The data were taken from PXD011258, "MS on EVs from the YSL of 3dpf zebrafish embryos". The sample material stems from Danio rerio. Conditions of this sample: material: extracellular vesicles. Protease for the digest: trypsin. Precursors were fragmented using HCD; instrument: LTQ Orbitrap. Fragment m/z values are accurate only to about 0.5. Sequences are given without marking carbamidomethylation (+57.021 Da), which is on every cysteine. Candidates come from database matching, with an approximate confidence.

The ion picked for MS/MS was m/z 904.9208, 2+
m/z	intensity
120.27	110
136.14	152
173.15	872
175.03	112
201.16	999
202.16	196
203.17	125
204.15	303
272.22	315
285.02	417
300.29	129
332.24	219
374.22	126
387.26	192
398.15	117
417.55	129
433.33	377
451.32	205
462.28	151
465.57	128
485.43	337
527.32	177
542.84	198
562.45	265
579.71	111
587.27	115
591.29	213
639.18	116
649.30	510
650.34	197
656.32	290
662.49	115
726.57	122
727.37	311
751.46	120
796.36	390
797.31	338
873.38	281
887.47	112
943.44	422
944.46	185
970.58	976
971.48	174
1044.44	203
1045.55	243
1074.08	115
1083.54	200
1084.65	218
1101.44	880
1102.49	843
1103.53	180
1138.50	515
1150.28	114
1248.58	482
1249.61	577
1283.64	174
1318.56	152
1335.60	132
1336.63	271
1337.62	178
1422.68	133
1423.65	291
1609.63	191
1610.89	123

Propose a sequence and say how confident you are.
SLADSSFGTFFSETGAGK - 0.99

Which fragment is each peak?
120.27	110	unassigned
136.14	152	unassigned
173.15	872	a2
175.03	112	unassigned
201.16	999	b2
202.16	196	unassigned
203.17	125	unassigned
204.15	303	y2
272.22	315	b3
285.02	417	unassigned
300.29	129	unassigned
332.24	219	y4
374.22	126	unassigned
387.26	192	b4
398.15	117	unassigned
417.55	129	unassigned
433.33	377	y5
451.32	205	unassigned
462.28	151	unassigned
465.57	128	unassigned
485.43	337	unassigned
527.32	177	unassigned
542.84	198	unassigned
562.45	265	y6
579.71	111	unassigned
587.27	115	unassigned
591.29	213	unassigned
639.18	116	unassigned
649.30	510	y7
650.34	197	y7 iso1
656.32	290	unassigned
662.49	115	unassigned
726.57	122	unassigned
727.37	311	unassigned
751.46	120	unassigned
796.36	390	y8
797.31	338	unassigned
873.38	281	unassigned
887.47	112	unassigned
943.44	422	y9
944.46	185	y9 iso1
970.58	976	unassigned
971.48	174	unassigned
1044.44	203	y10
1045.55	243	unassigned
1074.08	115	unassigned
1083.54	200	y11-H2O
1084.65	218	unassigned
1101.44	880	y11
1102.49	843	unassigned
1103.53	180	unassigned
1138.50	515	unassigned
1150.28	114	unassigned
1248.58	482	y12
1249.61	577	unassigned
1283.64	174	unassigned
1318.56	152	y13-NH3
1335.60	132	y13
1336.63	271	unassigned
1337.62	178	unassigned
1422.68	133	y14
1423.65	291	unassigned
1609.63	191	unassigned
1610.89	123	unassigned

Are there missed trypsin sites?
Count: 0.

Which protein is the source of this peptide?
Tubulin, alpha 4 like isoform X1 (tuba4l, A0AC58H0C5), residues 49 to 66.

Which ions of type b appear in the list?
b2, b3 and b4.

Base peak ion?
The peak at m/z 201.16 comes from b2, that is, the first 2 residues (SL), charge 1+.